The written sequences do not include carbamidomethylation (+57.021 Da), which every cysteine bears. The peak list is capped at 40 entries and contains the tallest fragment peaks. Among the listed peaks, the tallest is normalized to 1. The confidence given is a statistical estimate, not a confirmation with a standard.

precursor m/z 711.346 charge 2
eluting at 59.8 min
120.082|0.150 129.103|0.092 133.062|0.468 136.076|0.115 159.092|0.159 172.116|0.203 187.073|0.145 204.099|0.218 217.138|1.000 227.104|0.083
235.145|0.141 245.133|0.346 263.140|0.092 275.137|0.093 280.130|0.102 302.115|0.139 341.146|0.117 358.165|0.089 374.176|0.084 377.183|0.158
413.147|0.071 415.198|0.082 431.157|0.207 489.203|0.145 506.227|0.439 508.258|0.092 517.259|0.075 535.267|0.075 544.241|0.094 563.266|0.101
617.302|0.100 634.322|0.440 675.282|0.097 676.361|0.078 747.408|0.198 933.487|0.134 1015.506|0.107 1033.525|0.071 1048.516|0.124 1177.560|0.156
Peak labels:
mz,ion
217.138,a2
634.322,y5
506.227,y4
245.133,b2
431.157,internal-EDW
747.408,y6
159.092,immonium W
1177.560,y9
120.082,immonium F
489.203,b4
302.115,internal-DW
933.487,y7
1048.516,y8
341.146,internal-PEN
280.130,y2
563.266,b9-NH3^2+
617.302,y5-NH3
675.282,b5
544.241,internal-LEDW
358.165,internal-LED
374.176,b3
227.104,internal-PE
415.198,internal-DWI
413.147,internal-EDW-H2O
Proposed sequence: MLEDWIKPENF - 99%
Chemical formula: C66H96N14O19S | Intensity explained: 68% | Backbone bonds with an ion: 7 of 10 | Species: Homo sapiens | Neutral mass: 1420.677 Da | Order not shown by the fragments: M1-L2, P8-E9, N10-F11

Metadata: The sample originates from Homo sapiens. Fragment ions were generated by HCD.